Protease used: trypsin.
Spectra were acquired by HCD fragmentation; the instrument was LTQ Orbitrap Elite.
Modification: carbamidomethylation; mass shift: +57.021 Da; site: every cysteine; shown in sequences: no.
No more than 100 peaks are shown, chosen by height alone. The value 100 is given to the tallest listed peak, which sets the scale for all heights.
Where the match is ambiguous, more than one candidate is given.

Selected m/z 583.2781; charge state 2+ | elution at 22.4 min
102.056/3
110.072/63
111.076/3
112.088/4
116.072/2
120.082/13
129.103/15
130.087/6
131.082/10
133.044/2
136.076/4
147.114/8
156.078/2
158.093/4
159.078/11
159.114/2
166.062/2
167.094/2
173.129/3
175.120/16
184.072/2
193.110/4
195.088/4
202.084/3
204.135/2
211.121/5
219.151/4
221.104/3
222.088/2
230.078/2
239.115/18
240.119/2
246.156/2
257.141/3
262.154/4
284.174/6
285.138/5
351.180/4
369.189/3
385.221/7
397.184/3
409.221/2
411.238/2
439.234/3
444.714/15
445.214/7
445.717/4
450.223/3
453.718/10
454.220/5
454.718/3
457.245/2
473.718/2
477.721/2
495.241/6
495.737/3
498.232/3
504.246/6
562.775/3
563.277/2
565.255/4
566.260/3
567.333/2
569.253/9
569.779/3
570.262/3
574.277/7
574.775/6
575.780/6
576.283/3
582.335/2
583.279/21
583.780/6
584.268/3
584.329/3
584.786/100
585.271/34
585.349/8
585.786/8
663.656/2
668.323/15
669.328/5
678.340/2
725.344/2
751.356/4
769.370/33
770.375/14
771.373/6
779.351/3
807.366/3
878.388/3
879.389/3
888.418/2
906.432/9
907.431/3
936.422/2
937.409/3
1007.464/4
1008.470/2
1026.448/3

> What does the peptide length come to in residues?
The peptide has 10 residues.

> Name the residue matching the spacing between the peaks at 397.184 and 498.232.
Observed 101.048, residue mass 101.048, matched to threonine (T).

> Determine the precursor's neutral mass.
Applying (m/z − 1.00728) × 2 yields 1164.542 Da.

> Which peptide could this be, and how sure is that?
{"SATHTVCYAR": 0.99}

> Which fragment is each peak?
110.072 is H immonium, 111.076 is H immonium M+1, 112.088 is R-NH3 immonium, 131.082 is a2, 133.044 is C(cam) immonium, 136.076 is Y immonium, 158.093 is y1-NH3, 159.078 is b2, 175.120 is y1, 211.121 is int TH-CO, 221.104 is int TH-H2O, 239.115 is int TH, 240.119 is int TH M+1, 246.156 is y2, 369.189 is a4, 397.184 is b4, 409.221 is y3, 439.234 is int THTV, 444.714 is y7-H2O 2+, 445.214 is y7-H2O 2+ M+1, 445.717 is y7-H2O 2+ M+2, 453.718 is y7 2+, 454.220 is y7 2+ M+1, 454.718 is y7 2+ M+2, 495.241 is y8-H2O 2+, 498.232 is b5, 504.246 is y8 2+, 569.253 is y4, 574.277 is precursor-H2O 2+, 574.775 is precursor-H2O 2+ M+1, 583.279 is precursor 2+, 583.780 is precursor 2+ M+1, 668.323 is y5, 669.328 is y5 M+1, 751.356 is y6-H2O, 769.370 is y6, 770.375 is y6 M+1, 771.373 is y6 M+2, 888.418 is y7-H2O, 906.432 is y7, 907.431 is y7 M+1, 1007.464 is y8, 1008.470 is y8 M+1

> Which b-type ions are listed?
b2, b4 and b5.